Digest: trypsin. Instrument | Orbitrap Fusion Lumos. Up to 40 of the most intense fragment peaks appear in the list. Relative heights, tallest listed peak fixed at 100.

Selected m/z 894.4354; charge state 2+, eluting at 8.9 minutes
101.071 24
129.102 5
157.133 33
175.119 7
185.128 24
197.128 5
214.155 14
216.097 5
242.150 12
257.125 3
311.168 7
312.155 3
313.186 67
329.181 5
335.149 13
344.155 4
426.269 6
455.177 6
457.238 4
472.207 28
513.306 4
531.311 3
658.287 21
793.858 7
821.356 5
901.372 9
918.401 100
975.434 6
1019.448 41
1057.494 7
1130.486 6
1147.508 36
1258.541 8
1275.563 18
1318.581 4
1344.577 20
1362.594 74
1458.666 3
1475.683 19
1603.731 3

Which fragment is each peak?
{"y1 +R": 175.119, "y2 +C(cam)": 335.149, "y3 +H": 472.207, "y4 +W": 658.287, "y5 +Y": 821.356, "y6 +P": 918.401, "y7 +T": 1019.448, "y8 +Q": 1147.508, "y9 +Q": 1275.563, "y10 +S": 1362.594, "y11 +I": 1475.683, "y12 +Q": 1603.731, "b2 +AI": 185.128, "b3 +Q": 313.186, "b4 +I": 426.269, "b5 +S": 513.306, "y3-NH3": 455.177, "y6-NH3": 901.372, "y8-NH3": 1130.486, "y9-NH3": 1258.541, "y10-H2O": 1344.577, "y11-NH3": 1458.666, "y12-NH3^2+": 793.858, "a2": 157.133, "internal IQ-CO": 214.155, "internal SQ": 216.097, "internal IQ": 242.150, "internal QQ": 257.125, "internal QIS-H2O": 311.168, "internal QIS": 329.181, "internal SQQ": 344.155, "internal QISQ": 457.238, "imm. Q": 101.071}

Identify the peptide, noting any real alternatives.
{"AIQISQQTPYWHC(cam)R": "99%"}